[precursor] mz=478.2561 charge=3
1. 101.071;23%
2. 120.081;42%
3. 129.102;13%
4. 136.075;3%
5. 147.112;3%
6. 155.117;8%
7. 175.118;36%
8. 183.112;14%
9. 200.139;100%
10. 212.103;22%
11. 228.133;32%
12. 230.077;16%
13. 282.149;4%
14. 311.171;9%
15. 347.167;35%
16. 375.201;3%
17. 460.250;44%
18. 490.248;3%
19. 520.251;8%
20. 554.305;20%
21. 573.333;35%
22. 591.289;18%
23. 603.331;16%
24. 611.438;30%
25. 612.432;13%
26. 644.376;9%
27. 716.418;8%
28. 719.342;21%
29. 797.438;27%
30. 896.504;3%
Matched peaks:
175.12 y1
347.17 y3
460.25 y4
573.33 y5
644.38 y6
228.13 b2
375.20 b3
200.14 a2
101.07 imm Q
120.08 imm F
Interpretation: NLFSAQQALIGDR
Match probability: 99%
Other possibilities: n/a
Chemical formula: C62H101N19O20 | Calculated monoisotopic mass: 1431.7470 Da | Precursor error: -0.4 ppm | Matched intensity: 58% | Backbone bonds with an ion: 7 of 12 | Source protein: Probable efflux pump outer membrane protein TtgC (ttgC, Q88N32) | Residues: 436-448 | Organism: Pseudomonas putida | Order not shown by the fragments: N1-L2, S4-Q7, G11-D12

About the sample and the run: The sample derives from Pseudomonas putida KT2440. Sample conditions: strain: PaW85 (KT2440 isogenic); material: whole cells; genotype: rluA deletion; medium: M9 glucose + casamino acids; time: mid-log phase. The proteins were cleaved with trypsin. Instrument | LTQ Orbitrap XL.